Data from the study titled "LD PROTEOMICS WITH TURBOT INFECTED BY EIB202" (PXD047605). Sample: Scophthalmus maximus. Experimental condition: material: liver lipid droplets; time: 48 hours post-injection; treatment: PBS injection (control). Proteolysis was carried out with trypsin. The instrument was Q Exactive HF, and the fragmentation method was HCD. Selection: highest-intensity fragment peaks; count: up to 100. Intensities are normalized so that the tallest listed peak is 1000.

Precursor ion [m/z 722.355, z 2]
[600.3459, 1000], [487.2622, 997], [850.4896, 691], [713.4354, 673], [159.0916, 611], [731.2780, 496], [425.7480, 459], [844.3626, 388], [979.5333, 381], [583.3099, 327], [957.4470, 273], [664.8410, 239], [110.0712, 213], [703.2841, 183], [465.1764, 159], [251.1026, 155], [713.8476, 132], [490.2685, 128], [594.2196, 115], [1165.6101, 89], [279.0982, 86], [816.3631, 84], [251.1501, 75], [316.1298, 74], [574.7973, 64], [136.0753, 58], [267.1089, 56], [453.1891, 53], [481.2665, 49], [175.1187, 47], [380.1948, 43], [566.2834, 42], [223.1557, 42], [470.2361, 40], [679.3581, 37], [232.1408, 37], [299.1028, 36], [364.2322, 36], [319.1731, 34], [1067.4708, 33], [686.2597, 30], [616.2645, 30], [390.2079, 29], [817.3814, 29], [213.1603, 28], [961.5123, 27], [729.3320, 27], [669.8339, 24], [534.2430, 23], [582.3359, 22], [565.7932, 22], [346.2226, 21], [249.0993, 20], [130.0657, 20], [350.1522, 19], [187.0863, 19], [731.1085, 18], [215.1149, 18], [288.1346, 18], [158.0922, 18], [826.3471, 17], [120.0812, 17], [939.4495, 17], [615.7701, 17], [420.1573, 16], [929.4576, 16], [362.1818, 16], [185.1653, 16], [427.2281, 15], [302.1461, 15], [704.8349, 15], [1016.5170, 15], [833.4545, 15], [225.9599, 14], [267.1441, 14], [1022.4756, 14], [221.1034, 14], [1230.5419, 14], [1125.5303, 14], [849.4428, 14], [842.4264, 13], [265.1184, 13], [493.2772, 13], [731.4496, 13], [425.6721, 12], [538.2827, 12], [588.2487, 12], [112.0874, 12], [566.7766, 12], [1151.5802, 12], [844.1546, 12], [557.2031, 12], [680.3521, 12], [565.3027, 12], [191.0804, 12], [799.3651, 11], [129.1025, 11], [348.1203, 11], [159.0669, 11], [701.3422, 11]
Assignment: DYWEHILPASGR
Reliability: secure, 99%
Chemical formula: C66H94N18O19
Matched intensity: 91%
Cleavages seen: 11 of 11
Residues whose order the peaks leave open: none
Labelled peaks: [(175.1187, "y1"), (232.1408, "y2"), (319.1731, "y3"), (390.2079, "y4"), (487.2622, "y5"), (600.3459, "y6"), (713.4354, "y7"), (850.4896, "y8"), (425.7480, "y8 2+"), (979.5333, "y9"), (490.2685, "y9 2+"), (1165.6101, "y10"), (583.3099, "y10 2+"), (664.8410, "y11 2+"), (279.0982, "b2"), (465.1764, "b3"), (594.2196, "b4"), (731.2780, "b5"), (844.3626, "b6"), (957.4470, "b7"), (1125.5303, "b9"), (158.0922, "y1-NH3"), (215.1149, "y2-NH3"), (302.1461, "y3-NH3"), (470.2361, "y5-NH3"), (582.3359, "y6-H2O"), (481.2665, "y9-H2O 2+"), (574.7973, "y10-NH3 2+"), (826.3471, "b6-H2O"), (251.1026, "a2"), (703.2841, "a5"), (816.3631, "a6"), (929.4576, "a7"), (713.8476, "parent-NH3 2+"), (223.1557, "int HI-CO"), (249.0993, "int EH-H2O"), (251.1501, "int HI"), (267.1089, "int EH"), (288.1346, "int WE-CO"), (316.1298, "int WE"), (350.1522, "int YW"), (362.1818, "int EHI-H2O"), (364.2322, "int HIL"), (380.1948, "int EHI"), (453.1891, "int WEH"), (493.2772, "int EHIL"), (110.0712, "imm. H"), (112.0874, "imm. R-NH3"), (136.0753, "imm. Y"), (159.0916, "imm. W")]